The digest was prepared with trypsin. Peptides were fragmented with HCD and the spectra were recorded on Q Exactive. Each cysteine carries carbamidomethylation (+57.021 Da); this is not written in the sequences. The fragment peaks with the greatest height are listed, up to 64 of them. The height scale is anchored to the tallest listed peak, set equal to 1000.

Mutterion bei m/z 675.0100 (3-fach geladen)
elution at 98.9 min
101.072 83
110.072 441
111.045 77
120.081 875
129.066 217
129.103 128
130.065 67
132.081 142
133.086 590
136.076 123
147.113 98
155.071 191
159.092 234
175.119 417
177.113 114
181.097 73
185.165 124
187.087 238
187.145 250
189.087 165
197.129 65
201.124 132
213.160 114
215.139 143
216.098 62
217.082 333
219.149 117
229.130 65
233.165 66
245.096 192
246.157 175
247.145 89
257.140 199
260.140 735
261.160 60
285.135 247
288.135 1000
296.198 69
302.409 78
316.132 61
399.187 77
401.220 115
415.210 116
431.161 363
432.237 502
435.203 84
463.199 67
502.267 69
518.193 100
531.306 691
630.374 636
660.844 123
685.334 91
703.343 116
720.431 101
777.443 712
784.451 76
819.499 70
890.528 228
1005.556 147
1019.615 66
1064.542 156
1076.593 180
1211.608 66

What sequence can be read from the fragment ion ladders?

Given a precursor m/z of 675.0100 and a charge of 3+, the neutral mass equals 2022.008 Da.

y ladder (C-terminus first), start = water + proton (19.018):
y1 175.119: +156.101 = R
y2 246.157: +71.038 = A
y3 432.237: +186.080 = W
y4 531.306: +99.069 = V
y5 630.374: +99.068 = V
y6 777.443: +147.069 = F
y7 890.528: +113.085 = L/I
y8 1005.556: +115.028 = D
y9 1076.593: +71.037 = A
Step from the final y ion to the whole peptide (MH+): 946.42 = an unread stretch

We read the b series from the N-terminus, starting from a proton (1.007):
b2 288.135: +287.128 = a gap (could be M + R, or T + W, in either order)
b3 401.220: +113.085 = L/I
b4 502.267: +101.047 = T
b6 703.343: +201.076 = a gap (could be N + S, in either order)

Between the cleavages of b 703.343 and y 1076.593, by the precursor mass: 244.09 = a gap (could be D + E, or M(+15.99) + P, in either order)

Sequence with mass gaps: [287.128]LT[201.076][244.09]ADLFVVWAR. L is written for L/I.

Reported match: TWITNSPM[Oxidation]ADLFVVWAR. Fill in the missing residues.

287.128: TW, 287.127 by calculation
201.076: NS, 201.075 by calculation
244.09: PM[Oxidation], 244.088 by calculation
Total: 2022.003 Da calculated, 2022.008 Da from the precursor.

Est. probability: 0.99
Peaks accounted for: [(175.119, "y1"), (246.157, "y2"), (432.237, "y3"), (531.306, "y4"), (630.374, "y5"), (777.443, "y6"), (890.528, "y7"), (1005.556, "y8"), (1076.593, "y9"), (660.844, "y11²⁺"), (288.135, "b2"), (401.220, "b3"), (502.267, "b4"), (703.343, "b6"), (229.130, "y2-NH3"), (415.210, "y3-NH3"), (685.334, "b6-H2O"), (260.140, "a2"), (187.145, "int IT-CO"), (197.129, "int IT-H2O"), (215.139, "int IT"), (216.098, "int TN"), (219.149, "int FV-CO"), (233.165, "int LF-CO"), (245.096, "int PM[Oxidation]"), (247.145, "int FV"), (261.160, "int LF"), (316.132, "int PM[Oxidation]A"), (431.161, "int PM[Oxidation]AD"), (120.081, "imm F"), (159.092, "imm W")]